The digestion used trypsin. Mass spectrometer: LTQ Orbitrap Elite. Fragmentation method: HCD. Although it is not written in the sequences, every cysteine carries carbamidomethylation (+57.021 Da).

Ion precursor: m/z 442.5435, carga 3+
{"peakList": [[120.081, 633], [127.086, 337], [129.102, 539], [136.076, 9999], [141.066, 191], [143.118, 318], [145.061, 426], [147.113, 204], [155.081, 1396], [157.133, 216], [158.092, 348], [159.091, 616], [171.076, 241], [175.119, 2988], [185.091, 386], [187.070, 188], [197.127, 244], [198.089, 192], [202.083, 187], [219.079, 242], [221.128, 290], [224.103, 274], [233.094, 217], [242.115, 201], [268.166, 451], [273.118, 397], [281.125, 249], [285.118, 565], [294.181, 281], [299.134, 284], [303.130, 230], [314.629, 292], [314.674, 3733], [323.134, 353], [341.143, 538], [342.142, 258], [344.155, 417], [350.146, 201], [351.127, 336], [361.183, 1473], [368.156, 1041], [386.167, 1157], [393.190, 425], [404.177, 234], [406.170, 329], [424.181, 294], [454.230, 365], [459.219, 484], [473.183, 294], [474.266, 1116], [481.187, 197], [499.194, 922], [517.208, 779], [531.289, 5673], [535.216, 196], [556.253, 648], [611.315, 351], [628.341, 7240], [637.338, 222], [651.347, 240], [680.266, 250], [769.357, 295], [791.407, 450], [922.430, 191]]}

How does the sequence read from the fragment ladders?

Precursor m/z = 442.5435, charge = 3+, neutral mass = 1324.609 Da.

For the y series, read from the C-terminus and start from water plus a proton (19.018):
y1 175.119: +156.101 = R
y(n) 361.183: +186.064 = perhaps W, or A + D, or E + G (order unknown)
y(n) 474.266: +113.083 = L/I
y(n) 531.289: +57.023 = G
y(n) 628.341: +97.052 = P
y(n) 791.407: +163.066 = Y
Gap between the last y ion and the whole peptide (MH+): 534.21 = a stretch that the mass alone does not identify

b series, read from the N-terminus, beginning at a proton (1.007):
b2 145.061: +144.054 = perhaps G + S (order unknown)
b3 202.083: +57.022 = G
b4 303.130: +101.047 = T
b5 404.177: +101.047 = T
b6 535.216: +131.039 = M

Partial sequence: {144.054}GTTMYPGL{186.064}R. L = Leu or Ile.

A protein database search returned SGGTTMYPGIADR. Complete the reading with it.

144.054 = SG (calculated 144.053)
186.064 = AD (calculated 186.064)
Its calculated mass is 1324.608 Da, and the precursor gives 1324.609.

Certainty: secure
Fragment matches: y1+ (175.119), y3+ (361.183), y4+ (474.266), y5+ (531.289), y6+ (628.341), y6++ (314.674), y7+ (791.407), b2+ (145.061), b3+ (202.083), b4+ (303.130), b5+ (404.177), b6+ (535.216), y1-NH3+ (158.092), y2-NH3+ (273.118), y3-NH3+ (344.155), y6-NH3+ (611.315), b4-H2O+ (285.118), b5-H2O+ (386.167), b6-H2O+ (517.208), b7-H2O+ (680.266), internal-PG-CO (127.086), internal-PG (155.081), internal-AD (187.070), internal-TM (233.094), internal-PGI (268.166), internal-PGIAD (454.230), immonium Y (136.076)